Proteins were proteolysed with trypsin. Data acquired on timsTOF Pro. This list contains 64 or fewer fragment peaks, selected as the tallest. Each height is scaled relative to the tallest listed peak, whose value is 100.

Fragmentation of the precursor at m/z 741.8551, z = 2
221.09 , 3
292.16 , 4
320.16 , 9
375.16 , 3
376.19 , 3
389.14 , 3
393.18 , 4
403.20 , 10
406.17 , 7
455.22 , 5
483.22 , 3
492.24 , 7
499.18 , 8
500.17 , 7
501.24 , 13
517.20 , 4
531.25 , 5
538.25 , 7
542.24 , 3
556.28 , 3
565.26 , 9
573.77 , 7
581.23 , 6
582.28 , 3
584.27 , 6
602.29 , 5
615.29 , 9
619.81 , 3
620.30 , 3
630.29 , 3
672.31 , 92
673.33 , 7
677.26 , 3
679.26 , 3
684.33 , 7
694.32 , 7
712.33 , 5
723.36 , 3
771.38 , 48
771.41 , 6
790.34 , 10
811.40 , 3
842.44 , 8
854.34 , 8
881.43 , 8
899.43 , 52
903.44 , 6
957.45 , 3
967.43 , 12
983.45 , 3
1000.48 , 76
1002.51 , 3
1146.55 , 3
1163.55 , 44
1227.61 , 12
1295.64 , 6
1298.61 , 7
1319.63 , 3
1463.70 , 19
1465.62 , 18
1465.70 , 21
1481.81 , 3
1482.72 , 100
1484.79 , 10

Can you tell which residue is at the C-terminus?
R (arginine).

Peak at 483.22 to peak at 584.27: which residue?
Difference 101.05, in line with threonine (T) (residue mass 101.05).

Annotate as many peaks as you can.
501.24 y3
615.29 y4
672.31 y5
771.38 y6
899.43 y7
1000.48 y8
1163.55 y9
582.28 y9(2+)
1319.63 y11
320.16 b3
483.22 b4
584.27 b5
712.33 b6
811.40 b7
983.45 y8-NH3
694.32 b6-H2O
455.22 a4
556.28 a5
684.33 a6
375.16 YTQ-H2O internal
393.18 YTQ internal
492.24 VYTQ internal

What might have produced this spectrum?
YGVYTQVGNYYR, high

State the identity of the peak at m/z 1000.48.
mz=1000.48; ion=y8; description=the last 8 residues (TQVGNYYR), charge 1+

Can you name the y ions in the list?
y3, y4, y5, y6, y7, y8, y9 and y11.